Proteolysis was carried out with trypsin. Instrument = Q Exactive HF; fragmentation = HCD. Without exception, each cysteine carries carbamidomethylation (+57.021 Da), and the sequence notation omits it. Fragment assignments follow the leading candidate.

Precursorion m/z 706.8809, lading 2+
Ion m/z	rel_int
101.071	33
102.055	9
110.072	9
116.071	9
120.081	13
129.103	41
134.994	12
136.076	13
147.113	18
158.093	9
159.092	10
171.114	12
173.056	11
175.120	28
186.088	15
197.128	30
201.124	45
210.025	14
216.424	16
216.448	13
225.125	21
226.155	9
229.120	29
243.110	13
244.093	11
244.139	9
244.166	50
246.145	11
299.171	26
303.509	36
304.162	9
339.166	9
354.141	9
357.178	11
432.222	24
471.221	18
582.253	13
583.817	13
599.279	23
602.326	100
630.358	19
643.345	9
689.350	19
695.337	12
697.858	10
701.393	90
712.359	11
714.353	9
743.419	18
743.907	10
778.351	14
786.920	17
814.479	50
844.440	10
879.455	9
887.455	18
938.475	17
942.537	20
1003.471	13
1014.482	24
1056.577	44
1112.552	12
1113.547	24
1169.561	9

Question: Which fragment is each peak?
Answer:
y_1: 175.120
y_2: 304.162
y_3: 432.222
y_5: 602.326
y_6: 701.393
y_7: 814.479
y_8: 942.537
y_9: 1056.577
b_2: 229.120
b_3: 357.178
b_4: 471.221
b_5: 599.279
b_6: 712.359
y_1-17: 158.093
y_10-18^2: 583.817
b_3-18: 339.166
b_5-17: 582.253
b_6-17: 695.337
a_2: 201.124
int(GL): 171.114
int(QN): 243.110
int(GLQ): 299.171
Q immonium: 101.071
E immonium: 102.055

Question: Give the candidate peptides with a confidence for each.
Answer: DLQNQIVGLQER (99%)

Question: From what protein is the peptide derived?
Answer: DivIVA domain-containing protein (KB449_16310, A0ABT6TIA2, Cohnella hashimotonis), residues 45 to 56.